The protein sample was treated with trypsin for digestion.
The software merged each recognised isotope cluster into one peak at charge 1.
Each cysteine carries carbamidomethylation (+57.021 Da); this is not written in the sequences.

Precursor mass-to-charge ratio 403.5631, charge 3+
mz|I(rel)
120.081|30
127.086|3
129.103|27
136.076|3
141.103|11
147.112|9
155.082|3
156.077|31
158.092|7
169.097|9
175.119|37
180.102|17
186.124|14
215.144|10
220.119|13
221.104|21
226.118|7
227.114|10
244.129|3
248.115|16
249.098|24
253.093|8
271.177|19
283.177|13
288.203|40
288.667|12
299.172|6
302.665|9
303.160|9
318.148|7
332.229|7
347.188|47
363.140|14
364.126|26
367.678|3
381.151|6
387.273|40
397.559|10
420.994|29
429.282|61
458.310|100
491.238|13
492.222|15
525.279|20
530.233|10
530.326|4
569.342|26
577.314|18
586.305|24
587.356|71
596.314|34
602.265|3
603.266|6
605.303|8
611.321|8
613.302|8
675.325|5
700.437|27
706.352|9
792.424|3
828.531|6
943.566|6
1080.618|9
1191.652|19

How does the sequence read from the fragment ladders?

The precursor sits at m/z 403.5631 with charge 3+, so the neutral mass is 1207.667 Da.

y fragments, read from the C-terminus, starting with one water and one proton (19.018):
y1 175.119: +156.101 = R
y2 288.203: +113.084 = L/I
y3 387.273: +99.070 = V
y4 458.310: +71.037 = A
y5 587.356: +129.046 = E
y6 700.437: +113.081 = L/I
y7 828.531: +128.094 = K
y8 943.566: +115.035 = D
y9 1080.618: +137.052 = H
Spacing between the final y ion and MH+: 128.06 = Q

QHDKLEAVLR matches; calculated mass 1207.667 Da. Telling L from I takes more than these masses.

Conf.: 99%
Fragment ions: y1-NH3 at 158.09 | y1 at 175.12 | int DK at 244.13 | b2-H2O at 248.12 | b2-NH3 at 249.10 | int HD at 253.09 | y2-NH3 at 271.18 | y2 at 288.20 | b5-H2O²⁺ at 302.67 | b5-NH3²⁺ at 303.16 | b3-H2O at 363.14 | b3-NH3 at 364.13 | b6-NH3²⁺ at 367.68 | b3 at 381.15 | y3 at 387.27 | prec-H2O³⁺ at 397.56 | y4 at 458.31 | b4-H2O at 491.24 | b4-NH3 at 492.22 | y5-H2O at 569.34 | y5 at 587.36 | b5-NH3 at 605.30 | y6 at 700.44 | y7 at 828.53 | y8 at 943.57 | y9 at 1080.62